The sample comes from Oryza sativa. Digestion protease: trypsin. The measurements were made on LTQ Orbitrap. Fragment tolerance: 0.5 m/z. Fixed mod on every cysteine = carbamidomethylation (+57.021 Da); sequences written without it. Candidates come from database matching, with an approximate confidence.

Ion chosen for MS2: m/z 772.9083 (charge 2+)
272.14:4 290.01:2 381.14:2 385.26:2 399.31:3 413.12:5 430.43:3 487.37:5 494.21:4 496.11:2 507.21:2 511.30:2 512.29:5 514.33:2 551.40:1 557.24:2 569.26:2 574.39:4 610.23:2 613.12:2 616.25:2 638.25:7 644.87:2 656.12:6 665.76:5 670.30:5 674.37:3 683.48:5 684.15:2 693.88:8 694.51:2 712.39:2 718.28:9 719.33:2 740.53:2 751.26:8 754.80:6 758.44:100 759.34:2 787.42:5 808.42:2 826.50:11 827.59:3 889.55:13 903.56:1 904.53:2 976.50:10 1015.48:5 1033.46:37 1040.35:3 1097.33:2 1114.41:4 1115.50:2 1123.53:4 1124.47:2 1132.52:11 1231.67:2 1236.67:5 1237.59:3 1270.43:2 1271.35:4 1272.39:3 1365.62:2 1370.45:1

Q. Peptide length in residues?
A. It contains 16 residues.

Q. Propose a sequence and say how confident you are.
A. ITVVVGSMPSSGPTGR 99%

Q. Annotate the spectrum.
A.
487.37: y5
574.39: y6
758.44: y8
889.55: y9
976.50: y10
1033.46: y11
1132.52: y12
1231.67: y13
616.25: y13^2+
512.29: b5
569.26: b6
787.42: b8
1015.48: y11-18
1114.41: y12-18
494.21: b5-18
638.25: b7-18
759.34: y8 isotope

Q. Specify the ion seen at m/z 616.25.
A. mz=616.25; ion=y13^2+; description=the last 13 residues (VVGSMPSSGPTGR), charge 2+

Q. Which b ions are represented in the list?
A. b5, b6 and b8.

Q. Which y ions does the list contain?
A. y5, y6, y8, y9, y10, y11, y12 and y13.

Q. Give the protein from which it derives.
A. Protein RRP5 homolog (OsJ_23484, B9FW29), residues 1016 to 1031; it is shared, with other genes numbering 1.